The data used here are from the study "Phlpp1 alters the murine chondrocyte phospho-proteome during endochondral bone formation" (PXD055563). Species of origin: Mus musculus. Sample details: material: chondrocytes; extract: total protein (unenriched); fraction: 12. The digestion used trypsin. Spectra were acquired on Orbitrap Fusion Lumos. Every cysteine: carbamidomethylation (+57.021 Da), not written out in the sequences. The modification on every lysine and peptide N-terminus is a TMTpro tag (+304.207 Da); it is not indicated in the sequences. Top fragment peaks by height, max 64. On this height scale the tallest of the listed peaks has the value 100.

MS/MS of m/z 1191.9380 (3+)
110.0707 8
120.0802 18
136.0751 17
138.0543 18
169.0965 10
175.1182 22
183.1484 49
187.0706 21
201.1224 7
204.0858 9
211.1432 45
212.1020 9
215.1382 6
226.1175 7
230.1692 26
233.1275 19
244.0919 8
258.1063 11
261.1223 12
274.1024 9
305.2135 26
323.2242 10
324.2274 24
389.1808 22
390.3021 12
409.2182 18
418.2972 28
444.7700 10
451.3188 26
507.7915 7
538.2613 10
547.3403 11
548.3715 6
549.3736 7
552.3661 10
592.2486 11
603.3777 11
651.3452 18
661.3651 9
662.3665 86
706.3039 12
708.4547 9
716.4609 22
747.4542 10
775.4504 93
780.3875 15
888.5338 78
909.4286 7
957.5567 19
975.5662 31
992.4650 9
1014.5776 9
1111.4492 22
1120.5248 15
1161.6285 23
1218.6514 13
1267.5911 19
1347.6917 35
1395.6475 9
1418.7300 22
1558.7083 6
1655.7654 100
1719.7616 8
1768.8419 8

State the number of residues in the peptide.
28 residues in total.

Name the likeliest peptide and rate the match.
{"IEDLLSGEGEAPILLPYQFQM[+15.9949]EEIESFR": "99%"}

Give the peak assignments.
imm(F) at 120.0802; imm(Y) at 136.0751; internal-AP at 169.0965; y1 at 175.1182; internal-PI-28 at 183.1484; internal-GE at 187.0706; internal-LS at 201.1224; internal-PI at 211.1432; internal-GEG at 244.0919; internal-GEA at 258.1063; y4-17(2+) at 261.1223; internal-SGE at 274.1024; cleaved tag at 305.2135; internal-PIL at 324.2274; internal-PYQ at 389.1808; a1 at 390.3021; y3 at 409.2182; b1 at 418.2972; y4 at 538.2613; b2 at 547.3403; y5 at 651.3452; b3 at 662.3665; a4 at 747.4542; b4 at 775.4504; y6 at 780.3875; b5 at 888.5338; y7 at 909.4286; b6-18 at 957.5567; b6 at 975.5662; y8-64 at 992.4650; b7-18 at 1014.5776; y9-64 at 1120.5248; b8 at 1161.6285; b9 at 1218.6514; y10-64 at 1267.5911; b10 at 1347.6917; y11-64 at 1395.6475; b11 at 1418.7300; y12-64 at 1558.7083; y13-64 at 1655.7654; y13 at 1719.7616; y14-64 at 1768.8419

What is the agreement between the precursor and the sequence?
Error 0.0 ppm vs. calculated m/z 1191.9380.

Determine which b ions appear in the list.
b1, b2, b3, b4, b5, b6, b8, b9, b10 and b11.

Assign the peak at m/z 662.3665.
The peak at m/z 662.3665 is the ion b3, which here means the first 3 residues (IED), charge 1+.

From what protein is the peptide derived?
Probable ATP-dependent RNA helicase DDX56 (Ddx56, Q9D0R4), residues 400 to 427.